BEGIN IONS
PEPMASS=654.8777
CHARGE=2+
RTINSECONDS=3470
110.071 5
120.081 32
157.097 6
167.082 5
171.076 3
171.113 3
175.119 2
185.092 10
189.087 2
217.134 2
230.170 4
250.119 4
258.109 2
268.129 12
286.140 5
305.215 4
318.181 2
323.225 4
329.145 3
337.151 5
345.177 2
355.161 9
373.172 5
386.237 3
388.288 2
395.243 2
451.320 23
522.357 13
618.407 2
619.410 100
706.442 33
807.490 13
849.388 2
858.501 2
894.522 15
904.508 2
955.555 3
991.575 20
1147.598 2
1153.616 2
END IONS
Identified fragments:
619.410 → y3
706.442 → y4
120.081 → imm. F
451.320 → y1
991.575 → y7
894.522 → y6
807.490 → y5
522.357 → y2
268.129 → internal-PST-H2O
185.092 → internal-PS
157.097 → internal-PS-CO
373.172 → internal-PSTS
167.082 → internal-PS-H2O
286.140 → internal-PST
305.215 → whole tag
171.076 → internal-ST-H2O
171.113 → b2
318.181 → b3
189.087 → internal-ST
395.243 → y5-H2O^2
Rank 1: IGFPSTSPAK[TMTpro], probability 99%
Monoisotopic mass: 1307.7410 Da
Bonds covered: 8 of 9
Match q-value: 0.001
Precursor neutral mass: 1307.741 Da
Residues the ladder does not order: I1-G2

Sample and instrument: The sample under study is from Rattus norvegicus. Conditions of this sample: material: hippocampus; time: young adult (8 weeks old at start); tmt mix: ethanol gavage and water gavage rats; fraction: 5. Digestion was done with trypsin. Data were collected on Q Exactive HF.